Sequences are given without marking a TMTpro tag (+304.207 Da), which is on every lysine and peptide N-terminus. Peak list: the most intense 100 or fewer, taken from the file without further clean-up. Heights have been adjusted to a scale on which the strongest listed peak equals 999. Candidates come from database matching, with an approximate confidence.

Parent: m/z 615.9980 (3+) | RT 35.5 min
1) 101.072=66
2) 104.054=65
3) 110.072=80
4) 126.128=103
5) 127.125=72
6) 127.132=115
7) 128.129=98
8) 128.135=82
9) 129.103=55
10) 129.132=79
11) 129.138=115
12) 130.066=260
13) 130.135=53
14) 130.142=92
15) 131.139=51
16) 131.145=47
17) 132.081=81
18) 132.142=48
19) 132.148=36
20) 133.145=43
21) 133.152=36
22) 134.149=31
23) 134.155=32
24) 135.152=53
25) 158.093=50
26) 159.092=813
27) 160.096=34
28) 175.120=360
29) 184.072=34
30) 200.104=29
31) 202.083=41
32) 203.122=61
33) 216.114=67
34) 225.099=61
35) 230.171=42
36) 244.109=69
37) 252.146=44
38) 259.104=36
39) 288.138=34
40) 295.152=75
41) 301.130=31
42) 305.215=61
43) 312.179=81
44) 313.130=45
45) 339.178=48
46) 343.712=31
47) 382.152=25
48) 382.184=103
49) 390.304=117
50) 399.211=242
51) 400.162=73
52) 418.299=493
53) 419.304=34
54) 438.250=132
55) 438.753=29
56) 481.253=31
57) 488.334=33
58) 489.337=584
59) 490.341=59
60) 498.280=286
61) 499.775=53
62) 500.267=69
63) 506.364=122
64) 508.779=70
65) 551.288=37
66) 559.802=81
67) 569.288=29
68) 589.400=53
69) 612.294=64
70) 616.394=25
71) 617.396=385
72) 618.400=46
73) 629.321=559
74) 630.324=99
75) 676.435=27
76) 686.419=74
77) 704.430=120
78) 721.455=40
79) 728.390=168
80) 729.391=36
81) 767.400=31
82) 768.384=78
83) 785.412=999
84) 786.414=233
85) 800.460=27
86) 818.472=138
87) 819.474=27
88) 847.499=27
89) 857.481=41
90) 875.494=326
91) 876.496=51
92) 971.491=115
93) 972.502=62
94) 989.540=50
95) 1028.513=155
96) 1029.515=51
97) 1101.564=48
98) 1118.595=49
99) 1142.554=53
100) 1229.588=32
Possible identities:
1. LAQSNGWGVMVSHR	99%
Modifications: only the fixed ones; Mass error: +4.4 ppm; Share of listed intensity explained: 82%; Bonds covered: 13 of 13; Measured neutral mass: 1844.972 Da
What each peak is: imm. Q (101.072), imm. M (104.054), imm. H (110.072), reporter ion (126.128), reporter ion (127.125), reporter ion (127.132), reporter ion (128.129), reporter ion (128.135), reporter ion (129.132), reporter ion (129.138), reporter ion (130.135), reporter ion (130.142), reporter ion (131.139), reporter ion (131.145), reporter ion (132.142), reporter ion (132.148), reporter ion (133.145), reporter ion (133.152), reporter ion (134.149), reporter ion (134.155), reporter ion (135.152), y1-NH3 (158.093), imm. W (159.092), imm. W iso1 (160.096), y1 (175.120), int SN-H2O (184.072), int AQ (200.104), int SN (202.083), int GW-CO (216.114), int SH (225.099), int GW (244.109), int SNG (259.104), int GVM (288.138), y2-NH3 (295.152), int GWG (301.130), cleaved tag (305.215), y2 (312.179), y3-NH3 (382.184), a1 (390.304), y3 (399.211), b1 (418.299), b1 iso1 (419.304), y4-NH3 (481.253), b2 (489.337), b2 iso1 (490.341), y4 (498.280), a3 (589.400), y5-NH3 (612.294), y5 (629.321), y5 iso1 (630.324), a4 (676.435), b4-H2O (686.419), b4 (704.430), y6 (728.390), y6 iso1 (729.391), y7-H2O (767.400), y7-NH3 (768.384), y7 (785.412), y7 iso1 (786.414), b5-H2O (800.460), b5 (818.472), b5 iso1 (819.474), a6 (847.499), b6-H2O (857.481), b6 (875.494), b6 iso1 (876.496), y8 (971.491), y8 iso1 (972.502), y9 (1028.513), y9 iso1 (1029.515), b8-NH3 (1101.564), b8 (1118.595), y10 (1142.554), y11 (1229.588)

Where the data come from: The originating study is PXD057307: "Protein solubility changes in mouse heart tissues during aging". The sample analysed here came from Mus musculus. Sample details: material: heart tissue; fraction: 31. Proteolysis: trypsin. Spectra were acquired by HCD fragmentation; the instrument was Q Exactive HF.